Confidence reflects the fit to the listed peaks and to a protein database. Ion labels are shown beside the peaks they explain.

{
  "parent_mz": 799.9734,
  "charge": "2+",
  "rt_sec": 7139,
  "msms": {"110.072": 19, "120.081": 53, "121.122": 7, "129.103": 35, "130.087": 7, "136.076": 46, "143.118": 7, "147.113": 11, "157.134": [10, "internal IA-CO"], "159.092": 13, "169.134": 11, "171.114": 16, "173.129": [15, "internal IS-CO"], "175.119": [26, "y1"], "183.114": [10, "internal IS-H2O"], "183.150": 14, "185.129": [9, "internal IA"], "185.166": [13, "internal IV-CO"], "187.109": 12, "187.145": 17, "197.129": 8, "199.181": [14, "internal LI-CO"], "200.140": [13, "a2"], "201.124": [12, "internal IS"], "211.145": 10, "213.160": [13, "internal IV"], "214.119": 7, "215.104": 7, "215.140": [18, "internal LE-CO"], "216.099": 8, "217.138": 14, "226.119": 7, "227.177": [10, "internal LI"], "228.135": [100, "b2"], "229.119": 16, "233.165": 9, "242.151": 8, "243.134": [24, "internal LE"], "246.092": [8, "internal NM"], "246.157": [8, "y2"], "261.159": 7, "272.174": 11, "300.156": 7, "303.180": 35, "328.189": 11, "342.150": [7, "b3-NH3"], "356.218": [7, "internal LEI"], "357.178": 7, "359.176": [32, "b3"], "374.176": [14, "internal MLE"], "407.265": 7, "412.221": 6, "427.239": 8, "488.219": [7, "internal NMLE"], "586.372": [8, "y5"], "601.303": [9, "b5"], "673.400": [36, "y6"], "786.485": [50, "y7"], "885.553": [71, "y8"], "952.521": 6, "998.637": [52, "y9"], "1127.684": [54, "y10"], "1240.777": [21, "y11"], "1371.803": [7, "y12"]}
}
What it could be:
1) LNMLEIVISNLIAR | very high, 99%
PTMs: none
Mass error: +6.1 ppm
Bonds covered: 10 of 13
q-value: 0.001
Precursor neutral mass: 1597.932 Da

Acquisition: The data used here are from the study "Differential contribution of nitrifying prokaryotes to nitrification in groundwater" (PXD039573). The protein sample was treated with trypsin for digestion. Setup: Q Exactive HF, HCD.